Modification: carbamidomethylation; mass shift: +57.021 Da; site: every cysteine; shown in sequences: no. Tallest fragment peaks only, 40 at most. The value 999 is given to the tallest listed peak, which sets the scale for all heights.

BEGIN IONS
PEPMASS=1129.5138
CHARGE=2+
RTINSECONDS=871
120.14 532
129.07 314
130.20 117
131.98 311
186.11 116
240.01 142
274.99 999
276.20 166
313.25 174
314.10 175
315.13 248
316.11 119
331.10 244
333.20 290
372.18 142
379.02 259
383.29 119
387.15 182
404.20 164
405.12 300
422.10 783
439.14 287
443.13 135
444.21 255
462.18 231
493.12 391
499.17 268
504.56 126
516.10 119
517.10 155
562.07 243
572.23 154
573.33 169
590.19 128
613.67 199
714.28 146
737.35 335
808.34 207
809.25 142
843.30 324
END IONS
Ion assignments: 333.20 -> y3 +EGK; 462.18 -> y4 +E; 590.19 -> y5 +Q; 737.35 -> y6 +F; 274.99 -> b2 +NC; 422.10 -> b3 +F; 493.12 -> b4 +A; 129.07 -> y1-H2O; 186.11 -> y2-H2O; 315.13 -> y3-H2O; 444.21 -> y4-H2O; 572.23 -> y5-H2O; 405.12 -> b3-NH3; 562.07 -> b5-H2O; 808.34 -> b7-H2O; 120.14 -> imm F
Peptide matches:
#1 NCFASVFEKYFQFQEEGK 90%
Mods: only the fixed ones | Elemental formula: C104H144N24O31S | Calculated mass: 2257.0150 Da | Mass error: -0.9 ppm | Bonds covered: 7 of 17 | Measured neutral mass: 2257.013 Da | Order taken from the database: N1-C2, S5-Q12, E16-K18

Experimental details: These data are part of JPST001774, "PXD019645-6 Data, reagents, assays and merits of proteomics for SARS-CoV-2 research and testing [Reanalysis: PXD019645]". The data also support Vero E6 genome annotation and spectral libraries for DIA and PRM assays of viral proteins. The peptides come from proteins digested with trypsin. MS/MS acquired on Orbitrap Fusion Lumos. MS2 resolution: low (0.5 m/z tolerance).